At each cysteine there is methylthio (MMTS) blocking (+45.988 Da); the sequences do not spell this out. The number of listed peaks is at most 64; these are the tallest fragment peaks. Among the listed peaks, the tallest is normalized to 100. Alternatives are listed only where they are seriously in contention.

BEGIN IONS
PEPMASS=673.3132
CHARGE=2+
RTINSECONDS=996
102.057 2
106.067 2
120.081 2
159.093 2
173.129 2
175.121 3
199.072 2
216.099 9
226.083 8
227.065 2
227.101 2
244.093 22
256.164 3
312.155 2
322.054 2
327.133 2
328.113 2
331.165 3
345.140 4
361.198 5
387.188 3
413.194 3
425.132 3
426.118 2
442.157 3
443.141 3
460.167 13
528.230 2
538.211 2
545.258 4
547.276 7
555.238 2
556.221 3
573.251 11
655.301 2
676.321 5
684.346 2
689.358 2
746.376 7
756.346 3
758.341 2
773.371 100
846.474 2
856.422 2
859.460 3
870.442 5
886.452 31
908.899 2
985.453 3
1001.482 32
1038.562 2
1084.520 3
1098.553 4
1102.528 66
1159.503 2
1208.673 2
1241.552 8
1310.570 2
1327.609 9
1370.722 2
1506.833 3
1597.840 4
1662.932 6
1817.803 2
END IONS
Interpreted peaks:
175.12: y1+ +R
361.20: y2+ +W
547.28: y3+ +W
676.32: y4+ +E
773.37: y5+ +P
387.19: y5++
886.45: y6+ +L
1001.48: y7+ +D
1102.53: y8+ +T
244.09: b2+ +NE
345.14: b3+ +T
460.17: b4+ +D
573.25: b5+ +L
756.35: y5-NH3+
1084.52: y8-H2O+
226.08: b2-H2O+
227.07: b2-NH3+
327.13: b3-H2O+
328.11: b3-NH3+
442.16: b4-H2O+
443.14: b4-NH3+
555.24: b5-H2O+
556.22: b5-NH3+
216.10: a2+
545.26: a5+
227.10: internal PE
159.09: W immonium
Match: NETDLPEWWR
Match confidence: very strong
Theoretical neutral mass: 1344.6099 Da
Error: +1.5 ppm
Cleavages seen: 8 of 9
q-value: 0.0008
Observed mass: 1344.612 Da

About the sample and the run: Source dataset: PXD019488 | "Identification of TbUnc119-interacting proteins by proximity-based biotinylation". Sampled organism(s): Trypanosoma brucei. The study seeks binding partners of the cargo carrier protein Unc119 in Trypanosoma brucei, to test for a lipidated intraflagellar transport pathway. BioID2 biotin ligase was fused to the N- or C-terminus of TbUnc119 and expressed from a cumate-inducible system in procyclic cells. Biotinylated proteins were affinity-purified and identified by LC-MS/MS with emPAI scoring. Streptavidin bead pull-down of biotinylated proteins; TCEP reduction, MMTS alkylation, overnight on-bead trypsin digestion, desalting; Eksigent nanoLC trap-elute chip LC on TripleTOF 5600 in information-dependent acquisition. Conditions of this sample: strain: procyclic form; material: cells; genotype: N-terminal BioID2 fusion of TbUnc119 (3HA-BioID2-TbUnc119), cumate-inducible; treatment: proximity biotinylation bait: TbUnc119; extract: streptavidin affinity-purified biotinylated proteins, on-bead trypsin digest. The protein sample was treated with trypsin for digestion. Run on TripleTOF 5600.